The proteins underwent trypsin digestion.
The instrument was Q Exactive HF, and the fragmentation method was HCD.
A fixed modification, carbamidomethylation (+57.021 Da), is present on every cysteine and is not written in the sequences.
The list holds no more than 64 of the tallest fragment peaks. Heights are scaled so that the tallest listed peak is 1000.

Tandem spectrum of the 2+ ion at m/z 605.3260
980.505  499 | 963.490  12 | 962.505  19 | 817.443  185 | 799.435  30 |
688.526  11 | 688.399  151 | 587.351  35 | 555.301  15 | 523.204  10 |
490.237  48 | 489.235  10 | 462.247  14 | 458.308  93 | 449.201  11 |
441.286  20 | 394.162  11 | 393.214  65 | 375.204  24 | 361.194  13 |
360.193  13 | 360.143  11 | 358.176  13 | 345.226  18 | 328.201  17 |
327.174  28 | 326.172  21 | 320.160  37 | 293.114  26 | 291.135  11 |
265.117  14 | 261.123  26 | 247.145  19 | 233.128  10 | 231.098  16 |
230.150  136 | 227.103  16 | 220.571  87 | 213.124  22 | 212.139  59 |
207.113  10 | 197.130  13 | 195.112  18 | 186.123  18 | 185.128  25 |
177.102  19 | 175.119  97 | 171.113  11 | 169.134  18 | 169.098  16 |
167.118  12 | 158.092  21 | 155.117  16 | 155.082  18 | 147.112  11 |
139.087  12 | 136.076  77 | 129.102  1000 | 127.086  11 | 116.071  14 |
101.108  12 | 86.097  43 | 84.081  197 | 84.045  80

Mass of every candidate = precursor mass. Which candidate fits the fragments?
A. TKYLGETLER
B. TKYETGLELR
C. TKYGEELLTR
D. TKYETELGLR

D.

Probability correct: 99%
What each peak is:
y1: 175.119
y3: 345.226
y4: 458.308
y5: 587.351
y6: 688.399
y7: 817.443
y8: 980.505
b2: 230.150
b3: 393.214
y1-NH3: 158.092
y3-NH3: 328.201
y4-NH3: 441.286
y7-H2O: 799.435
b2-H2O: 212.139
b2-NH3: 213.124
b3-H2O: 375.204
int. LG: 171.113
int. ET: 231.098
int. YE-CO: 265.117
int. YE: 293.114
int. ETE: 360.143
int. YET: 394.162
int. YETE: 523.204
imm E-H2O: 84.045
imm K-NH3: 84.081
imm L/I: 86.097
imm K: 101.108
imm Y: 136.076